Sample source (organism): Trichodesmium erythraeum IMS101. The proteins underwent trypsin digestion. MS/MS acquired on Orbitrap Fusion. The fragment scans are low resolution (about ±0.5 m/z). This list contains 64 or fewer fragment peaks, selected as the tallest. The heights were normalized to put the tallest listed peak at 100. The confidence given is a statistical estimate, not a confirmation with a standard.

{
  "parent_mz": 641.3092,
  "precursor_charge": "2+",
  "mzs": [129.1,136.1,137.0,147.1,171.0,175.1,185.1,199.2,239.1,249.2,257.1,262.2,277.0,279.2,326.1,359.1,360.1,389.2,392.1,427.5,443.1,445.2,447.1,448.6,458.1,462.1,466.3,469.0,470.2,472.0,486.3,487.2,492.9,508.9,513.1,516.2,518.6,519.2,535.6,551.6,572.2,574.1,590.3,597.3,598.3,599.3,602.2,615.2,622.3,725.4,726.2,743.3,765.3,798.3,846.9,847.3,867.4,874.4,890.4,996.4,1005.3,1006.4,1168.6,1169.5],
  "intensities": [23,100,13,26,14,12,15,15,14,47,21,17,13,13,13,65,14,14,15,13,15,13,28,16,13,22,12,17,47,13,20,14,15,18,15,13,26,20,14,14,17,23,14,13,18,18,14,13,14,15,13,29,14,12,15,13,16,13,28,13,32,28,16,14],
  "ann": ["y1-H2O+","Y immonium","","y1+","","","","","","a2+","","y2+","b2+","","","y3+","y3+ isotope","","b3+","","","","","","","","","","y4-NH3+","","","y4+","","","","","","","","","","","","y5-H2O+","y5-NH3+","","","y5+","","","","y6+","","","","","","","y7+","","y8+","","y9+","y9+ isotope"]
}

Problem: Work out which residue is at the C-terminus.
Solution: The residue is lysine (K).

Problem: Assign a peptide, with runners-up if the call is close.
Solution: LYDFQQQPDK
Confidence: near certain, 99%
Alternatives: none close

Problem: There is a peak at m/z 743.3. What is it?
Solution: m/z 743.3 represents y6+, namely the last 6 residues (QQQPDK), charge 1+.

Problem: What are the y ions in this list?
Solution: y1, y2, y3, y4, y5, y6, y7, y8 and y9.

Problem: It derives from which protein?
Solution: Nucleoside phosphorylase-like (Tery_1423, Q115V5), residues 323 to 332.